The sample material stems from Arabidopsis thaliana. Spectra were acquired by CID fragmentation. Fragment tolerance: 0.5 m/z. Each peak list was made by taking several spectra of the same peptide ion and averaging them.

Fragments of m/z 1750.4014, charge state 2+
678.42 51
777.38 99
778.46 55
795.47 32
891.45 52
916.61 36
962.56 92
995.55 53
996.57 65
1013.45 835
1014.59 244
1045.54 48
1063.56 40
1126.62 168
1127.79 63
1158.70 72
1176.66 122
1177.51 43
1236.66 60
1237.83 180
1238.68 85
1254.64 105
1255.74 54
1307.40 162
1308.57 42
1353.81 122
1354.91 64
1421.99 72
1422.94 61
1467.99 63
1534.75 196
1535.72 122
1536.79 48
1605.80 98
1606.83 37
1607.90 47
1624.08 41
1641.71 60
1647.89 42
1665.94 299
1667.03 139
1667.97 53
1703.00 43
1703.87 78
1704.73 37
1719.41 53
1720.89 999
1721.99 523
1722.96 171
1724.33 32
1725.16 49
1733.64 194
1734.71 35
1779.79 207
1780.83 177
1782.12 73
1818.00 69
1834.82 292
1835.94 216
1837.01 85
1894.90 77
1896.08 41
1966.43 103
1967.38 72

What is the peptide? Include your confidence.
[+304.2054]-NQMVNATLMNIADNPTNVQLPGMYNK[+304.2054] (confidence 0.99)

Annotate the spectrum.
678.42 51 b3
777.38 99 b4
778.46 55 b4 M+1
795.47 32 none
891.45 52 b5
916.61 36 y5
962.56 92 b6
995.55 53 y6-H2O
996.57 65 y6-NH3
1013.45 835 y6
1014.59 244 y6 M+1
1045.54 48 b7-H2O
1063.56 40 b7
1126.62 168 y7
1127.79 63 y7 M+1
1158.70 72 b8-H2O
1176.66 122 b8
1177.51 43 b8 M+1
1236.66 60 y8-H2O
1237.83 180 none
1238.68 85 none
1254.64 105 y8
1255.74 54 y8 M+1
1307.40 162 b9
1308.57 42 b9 M+1
1353.81 122 y9
1354.91 64 y9 M+1
1421.99 72 none
1422.94 61 none
1467.99 63 none
1534.75 196 b11
1535.72 122 b11 M+1
1536.79 48 none
1605.80 98 b12
1606.83 37 b12 M+1
1607.90 47 none
1624.08 41 none
1641.71 60 none
1647.89 42 y12-H2O
1665.94 299 y12
1667.03 139 y12 M+1
1667.97 53 none
1703.00 43 b13-H2O
1703.87 78 b13-NH3
1704.73 37 b13-NH3 M+1
1719.41 53 none
1720.89 999 b13
1721.99 523 b13 M+1
1722.96 171 none
1724.33 32 none
1725.16 49 none
1733.64 194 none
1734.71 35 none
1779.79 207 y13
1780.83 177 y13 M+1
1782.12 73 none
1818.00 69 b14-NH3
1834.82 292 b14
1835.94 216 b14 M+1
1837.01 85 none
1894.90 77 y14
1896.08 41 y14 M+1
1966.43 103 none
1967.38 72 none

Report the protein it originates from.
Ribulose bisphosphate carboxylase/oxygenase activase, chloroplastic (RCA, P10896), residues 247 to 272.

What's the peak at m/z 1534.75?
m/z 1534.75 = b11; the first 11 residues (NQMVNATLMNI), charge 1+.

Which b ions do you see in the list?
b3, b4, b5, b6, b7, b8, b9, b11, b12, b13 and b14.

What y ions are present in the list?
y5, y6, y7, y8, y9, y12, y13 and y14.